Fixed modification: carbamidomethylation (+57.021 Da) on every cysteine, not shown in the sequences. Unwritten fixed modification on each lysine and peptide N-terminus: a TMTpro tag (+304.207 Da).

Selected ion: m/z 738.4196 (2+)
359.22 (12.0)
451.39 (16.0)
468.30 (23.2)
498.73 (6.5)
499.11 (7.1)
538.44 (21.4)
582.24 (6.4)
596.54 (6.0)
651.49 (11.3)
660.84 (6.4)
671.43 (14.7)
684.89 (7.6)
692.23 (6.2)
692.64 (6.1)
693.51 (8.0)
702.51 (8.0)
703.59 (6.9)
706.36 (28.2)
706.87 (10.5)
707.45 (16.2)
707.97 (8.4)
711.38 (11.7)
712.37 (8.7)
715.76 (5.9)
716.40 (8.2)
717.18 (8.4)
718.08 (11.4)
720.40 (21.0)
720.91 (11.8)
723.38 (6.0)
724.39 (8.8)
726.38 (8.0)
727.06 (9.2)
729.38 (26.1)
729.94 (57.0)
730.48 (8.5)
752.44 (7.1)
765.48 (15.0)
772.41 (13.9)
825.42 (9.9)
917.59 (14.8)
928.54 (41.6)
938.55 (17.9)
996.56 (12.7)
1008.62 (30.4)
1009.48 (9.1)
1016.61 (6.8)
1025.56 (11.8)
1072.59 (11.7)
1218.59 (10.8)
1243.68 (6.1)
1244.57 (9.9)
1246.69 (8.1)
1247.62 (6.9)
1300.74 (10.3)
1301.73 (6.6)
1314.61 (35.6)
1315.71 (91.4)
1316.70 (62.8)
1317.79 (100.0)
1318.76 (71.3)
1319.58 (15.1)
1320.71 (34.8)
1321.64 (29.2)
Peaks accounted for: y1 at 451.39; y2 at 538.44; y3 at 651.49; y4 at 765.48; y6 at 1008.62; b1 at 468.30; b2 at 582.24; b3 at 711.38; b4 at 825.42; b5 at 938.55; b6 at 1025.56; precursor-H2O++ at 729.38; y6 iso1 at 1009.48
Call: YNENLSK
Probability correct: 0.99
Calculated monoisotopic mass: 1474.8277 Da; Source protein: Citron Rho-interacting kinase (CIT, O14578); Measured neutral mass: 1474.825 Da

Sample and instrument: The sample was prepared from Homo sapiens. The study examines changes in RNA-binding proteins in malignant pleural mesothelioma using orthogonal organic phase separation (OOPS). Interfaces (RNA-bound proteins) and inputs (total proteome) of three patient-derived mesothelioma cell lines and healthy primary control cells grown under standard conditions were TMT-multiplexed and analysed, with each deposited result covering all cell lines. Conditions of this sample: material: cultured cells; extract: OOPS interface (RNA-bound proteins); mixed conditions: mesothelioma patient-derived cell lines 7T, 8T, 13T and healthy primary control cells. Protease used: trypsin. These are CID spectra acquired on Orbitrap Fusion Lumos. Fragment tolerance: 0.5 m/z.